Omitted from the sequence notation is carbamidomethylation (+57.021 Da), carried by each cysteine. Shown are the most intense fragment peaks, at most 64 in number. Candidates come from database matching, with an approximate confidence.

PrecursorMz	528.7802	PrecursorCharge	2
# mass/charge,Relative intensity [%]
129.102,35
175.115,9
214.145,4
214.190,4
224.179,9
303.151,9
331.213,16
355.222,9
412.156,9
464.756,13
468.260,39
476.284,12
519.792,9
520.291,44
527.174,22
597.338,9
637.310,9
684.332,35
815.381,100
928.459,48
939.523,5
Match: KLMSEHGVR 99%
Modified residues: none | Chemical formula: C44H77N15O13S | Precursor error: -8.3 ppm | Bond coverage: 6 of 8 | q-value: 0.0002 | Observed mass: 1055.546 Da
Fragment matches: 815.38 -> y7 | 928.46 -> y8 | 468.26 -> y4 | 684.33 -> y6 | 331.21 -> y3 | 224.18 -> b2-H2O | 355.22 -> b3-H2O | 175.12 -> y1 | 214.19 -> a2

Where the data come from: The enzyme used for digestion was trypsin.